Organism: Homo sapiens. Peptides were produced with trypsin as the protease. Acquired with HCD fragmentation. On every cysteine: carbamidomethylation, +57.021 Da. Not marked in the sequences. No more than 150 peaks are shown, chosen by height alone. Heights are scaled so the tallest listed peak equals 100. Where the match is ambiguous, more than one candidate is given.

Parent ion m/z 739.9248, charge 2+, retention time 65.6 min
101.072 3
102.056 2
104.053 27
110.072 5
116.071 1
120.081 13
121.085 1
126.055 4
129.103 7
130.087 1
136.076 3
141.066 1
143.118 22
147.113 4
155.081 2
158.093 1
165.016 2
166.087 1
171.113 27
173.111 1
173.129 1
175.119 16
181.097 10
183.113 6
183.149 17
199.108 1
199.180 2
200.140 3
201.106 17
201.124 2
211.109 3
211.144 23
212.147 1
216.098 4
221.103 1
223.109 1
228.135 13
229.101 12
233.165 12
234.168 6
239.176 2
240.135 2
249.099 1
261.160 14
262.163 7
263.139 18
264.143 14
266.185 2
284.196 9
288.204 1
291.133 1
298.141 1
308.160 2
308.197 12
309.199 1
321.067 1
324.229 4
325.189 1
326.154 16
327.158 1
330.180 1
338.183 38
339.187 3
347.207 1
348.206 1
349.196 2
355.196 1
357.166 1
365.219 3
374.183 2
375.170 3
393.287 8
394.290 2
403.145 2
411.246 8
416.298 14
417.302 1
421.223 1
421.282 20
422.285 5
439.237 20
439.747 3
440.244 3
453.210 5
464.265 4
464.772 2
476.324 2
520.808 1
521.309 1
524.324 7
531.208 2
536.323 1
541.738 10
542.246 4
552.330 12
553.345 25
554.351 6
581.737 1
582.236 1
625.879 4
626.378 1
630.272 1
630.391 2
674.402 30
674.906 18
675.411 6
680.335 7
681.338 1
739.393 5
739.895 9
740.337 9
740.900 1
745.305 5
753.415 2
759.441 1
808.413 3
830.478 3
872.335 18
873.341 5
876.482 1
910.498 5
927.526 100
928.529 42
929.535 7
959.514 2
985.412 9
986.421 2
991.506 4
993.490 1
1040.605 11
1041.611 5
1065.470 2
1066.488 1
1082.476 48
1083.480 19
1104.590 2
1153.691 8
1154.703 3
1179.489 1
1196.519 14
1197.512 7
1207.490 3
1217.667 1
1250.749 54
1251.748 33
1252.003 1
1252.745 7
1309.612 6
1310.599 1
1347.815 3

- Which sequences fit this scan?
  1. MPPLIPAEVDKIR (prob. 99%)

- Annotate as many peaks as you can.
  102.056 imm(E), 104.053 imm(M), 158.093 y1-NH3, 175.119 y1, 183.149 int PL-CO, 201.106 a2, 211.144 int PL, 212.147 int PL M+1, 229.101 b2, 288.204 y2, 298.141 int PAE, 308.197 int PPL, 309.199 int PPL M+1, 324.229 int PLI, 326.154 b3, 327.158 b3 M+1, 411.246 a4, 416.298 y3, 417.302 y3 M+1, 421.223 b4-H2O, 421.282 int PPLI, 422.285 int PPLI M+1, 439.237 b4, 440.244 b4 M+1, 464.265 y8^2, 464.772 y8^2 M+1, 520.808 y9^2, 521.309 y9^2 M+1, 524.324 a5, 552.330 b5, 625.879 y11^2, 626.378 y11^2 M+1, 630.391 y5, 674.402 y12^2, 674.906 y12^2 M+1, 675.411 y12^2 M+2, 759.441 y6, 830.478 y7, 910.498 y8-NH3, 927.526 y8, 928.529 y8 M+1, 929.535 y8 M+2, 1040.605 y9, 1041.611 y9 M+1, 1153.691 y10, 1154.703 y10 M+1, 1250.749 y11, 1251.748 y11 M+1, 1252.745 y11 M+2, 1347.815 y12

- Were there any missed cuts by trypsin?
  1 missed: after K11.

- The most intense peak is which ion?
  The identity of the m/z 927.526 peak is y8: the last 8 residues (PAEVDKIR), charge 1+.

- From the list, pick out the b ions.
  b2, b3, b4 and b5.